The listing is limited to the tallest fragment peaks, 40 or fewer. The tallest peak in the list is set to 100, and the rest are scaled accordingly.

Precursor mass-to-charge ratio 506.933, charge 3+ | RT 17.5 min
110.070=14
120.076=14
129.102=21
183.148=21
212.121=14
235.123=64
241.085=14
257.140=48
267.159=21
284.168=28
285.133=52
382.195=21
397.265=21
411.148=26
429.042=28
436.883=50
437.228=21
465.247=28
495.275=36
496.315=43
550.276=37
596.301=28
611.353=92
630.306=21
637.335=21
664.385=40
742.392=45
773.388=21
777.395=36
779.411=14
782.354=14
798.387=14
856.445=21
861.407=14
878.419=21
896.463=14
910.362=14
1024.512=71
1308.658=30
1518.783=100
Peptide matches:
1) IPHFPANMDVLHK (prob. 99%)
PTMs: none; Molecular formula: C70H107N19O17S; Calculated monoisotopic mass: 1517.7813 Da; Bond coverage: 7 of 12; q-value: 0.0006; Residues whose order the peaks leave open: I1-P2, H3-F4, P5-A6, V10-L11, H12-K13
Marked peaks: 110.070 is immonium H, 129.102 is y1-H2O, 183.148 is a2, 284.168 is y2, 465.247 is internal DVLH, 495.275 is b4, 496.315 is y4, 550.276 is internal PHFPA, 611.353 is y5, 742.392 is y6, 777.395 is b7, 856.445 is y7, 1024.512 is y9, 1308.658 is y11, 1518.783 is precursor

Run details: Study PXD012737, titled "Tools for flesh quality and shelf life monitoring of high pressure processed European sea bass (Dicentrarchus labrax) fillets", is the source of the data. organism=Dicentrarchus labrax. Recorded for this sample: run type: pooled QC. Digestion enzyme: trypsin. Spectra from TripleTOF 5600.